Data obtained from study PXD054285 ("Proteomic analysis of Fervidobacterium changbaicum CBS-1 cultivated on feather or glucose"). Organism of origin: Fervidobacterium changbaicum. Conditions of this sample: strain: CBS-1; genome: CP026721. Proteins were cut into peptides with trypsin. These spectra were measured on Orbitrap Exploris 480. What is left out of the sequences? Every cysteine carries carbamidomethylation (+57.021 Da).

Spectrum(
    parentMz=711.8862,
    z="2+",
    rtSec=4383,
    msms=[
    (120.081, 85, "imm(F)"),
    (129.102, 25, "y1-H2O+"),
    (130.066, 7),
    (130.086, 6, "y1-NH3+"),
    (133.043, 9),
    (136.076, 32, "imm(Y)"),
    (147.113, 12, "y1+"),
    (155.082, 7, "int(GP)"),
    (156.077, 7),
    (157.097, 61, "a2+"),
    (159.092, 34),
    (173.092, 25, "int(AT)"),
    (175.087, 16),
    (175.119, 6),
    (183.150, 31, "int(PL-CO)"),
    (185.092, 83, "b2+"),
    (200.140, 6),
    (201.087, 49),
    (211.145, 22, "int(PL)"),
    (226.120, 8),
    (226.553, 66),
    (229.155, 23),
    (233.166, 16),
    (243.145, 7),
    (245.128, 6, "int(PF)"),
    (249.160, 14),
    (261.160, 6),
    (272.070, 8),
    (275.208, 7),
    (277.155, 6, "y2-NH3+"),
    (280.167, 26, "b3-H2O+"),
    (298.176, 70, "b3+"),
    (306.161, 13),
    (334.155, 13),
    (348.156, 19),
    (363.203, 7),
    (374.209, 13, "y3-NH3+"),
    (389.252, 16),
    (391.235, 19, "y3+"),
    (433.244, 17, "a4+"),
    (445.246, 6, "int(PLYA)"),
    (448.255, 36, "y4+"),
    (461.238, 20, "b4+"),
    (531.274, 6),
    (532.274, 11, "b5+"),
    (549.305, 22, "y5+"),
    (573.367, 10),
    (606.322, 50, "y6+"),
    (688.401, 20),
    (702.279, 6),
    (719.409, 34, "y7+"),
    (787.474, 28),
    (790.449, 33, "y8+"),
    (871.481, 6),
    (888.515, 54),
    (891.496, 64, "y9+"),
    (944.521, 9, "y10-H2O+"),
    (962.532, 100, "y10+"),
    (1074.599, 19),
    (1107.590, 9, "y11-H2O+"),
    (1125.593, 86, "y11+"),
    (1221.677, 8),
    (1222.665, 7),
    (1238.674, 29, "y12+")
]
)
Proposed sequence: SPLYATAIGTGPFK
Match confidence: 0.99
Mods: none
Bond coverage: 11 of 13
Observed mass: 1421.758 Da
Residues the ladder does not order: S1-P2, P12-F13